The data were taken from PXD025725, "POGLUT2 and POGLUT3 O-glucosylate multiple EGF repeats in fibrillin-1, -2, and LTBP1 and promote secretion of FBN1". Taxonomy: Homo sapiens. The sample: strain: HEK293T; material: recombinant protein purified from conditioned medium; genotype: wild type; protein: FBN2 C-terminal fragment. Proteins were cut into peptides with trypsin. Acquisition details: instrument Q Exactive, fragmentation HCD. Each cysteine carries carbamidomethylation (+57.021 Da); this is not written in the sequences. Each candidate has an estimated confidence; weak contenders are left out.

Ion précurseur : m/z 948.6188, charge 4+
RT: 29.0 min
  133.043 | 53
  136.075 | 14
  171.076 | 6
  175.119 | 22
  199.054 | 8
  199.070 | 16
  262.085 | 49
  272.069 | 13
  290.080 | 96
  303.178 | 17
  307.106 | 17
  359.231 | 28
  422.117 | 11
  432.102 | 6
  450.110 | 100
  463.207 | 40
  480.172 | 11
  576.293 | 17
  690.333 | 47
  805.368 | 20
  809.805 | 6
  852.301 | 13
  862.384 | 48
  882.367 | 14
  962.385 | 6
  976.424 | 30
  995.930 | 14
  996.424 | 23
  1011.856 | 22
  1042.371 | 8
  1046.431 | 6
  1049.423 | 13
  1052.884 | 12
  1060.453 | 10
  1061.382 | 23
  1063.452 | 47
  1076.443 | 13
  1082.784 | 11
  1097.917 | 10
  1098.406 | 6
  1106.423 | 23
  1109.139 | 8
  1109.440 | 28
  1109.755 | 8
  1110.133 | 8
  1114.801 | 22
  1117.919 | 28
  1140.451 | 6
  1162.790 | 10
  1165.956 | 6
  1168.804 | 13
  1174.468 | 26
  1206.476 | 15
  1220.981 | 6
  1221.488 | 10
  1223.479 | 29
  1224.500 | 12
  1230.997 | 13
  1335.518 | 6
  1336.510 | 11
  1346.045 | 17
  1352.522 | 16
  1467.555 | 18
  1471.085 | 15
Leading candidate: CECPTGFSYNDLLLVCEDIDECSNGDNLCQR with a calcium ion in place of two protons (+37.947 Da) (unlocalised) (confidence 90%)
From protein: Fibrillin-2 (FBN2, P35556)
Species: Homo sapiens
Observed mass: 3790.446 Da
Interpreted peaks:
  133.043 | 53 <a(1)>
  136.075 | 14 <immonium Y>
  171.076 | 6 <?>
  175.119 | 22 <y(1)>
  199.054 | 8 <?>
  199.070 | 16 <?>
  262.085 | 49 <a(2)>
  272.069 | 13 <b(2)-H2O>
  290.080 | 96 <b(2)>
  303.178 | 17 <y(2)>
  307.106 | 17 <?>
  359.231 | 28 <?>
  422.117 | 11 <a(3)>
  432.102 | 6 <b(3)-H2O>
  450.110 | 100 <b(3)>
  463.207 | 40 <y(3)>
  480.172 | 11 <SYND internal>
  576.293 | 17 <y(4)>
  690.333 | 47 <y(5)>
  805.368 | 20 <y(6)>
  809.805 | 6 <?>
  852.301 | 13 <b(7)>
  862.384 | 48 <y(7)>
  882.367 | 14 <?>
  962.385 | 6 <?>
  976.424 | 30 <y(8)>
  995.930 | 14 <?>
  996.424 | 23 <?>
  1011.856 | 22 <y(16)++>
  1042.371 | 8 <?>
  1046.431 | 6 <y(9)-NH3>
  1049.423 | 13 <?>
  1052.884 | 12 <?>
  1060.453 | 10 <?>
  1061.382 | 23 <y(17)++>
  1063.452 | 47 <y(9)>
  1076.443 | 13 <?>
  1082.784 | 11 <?>
  1097.917 | 10 <?>
  1098.406 | 6 <?>
  1106.423 | 23 <?>
  1109.139 | 8 <?>
  1109.440 | 28 <?>
  1109.755 | 8 <?>
  1110.133 | 8 <?>
  1114.801 | 22 <?>
  1117.919 | 28 <y(18)++>
  1140.451 | 6 <?>
  1162.790 | 10 <?>
  1165.956 | 6 <y(19)-NH3++>
  1168.804 | 13 <?>
  1174.468 | 26 <y(19)++>
  1206.476 | 15 <y(10)-NH3>
  1220.981 | 6 <?>
  1221.488 | 10 <?>
  1223.479 | 29 <y(10)>
  1224.500 | 12 <?>
  1230.997 | 13 <y(20)++>
  1335.518 | 6 <y(11)-NH3>
  1336.510 | 11 <?>
  1346.045 | 17 <?>
  1352.522 | 16 <y(11)>
  1467.555 | 18 <y(12)>
  1471.085 | 15 <?>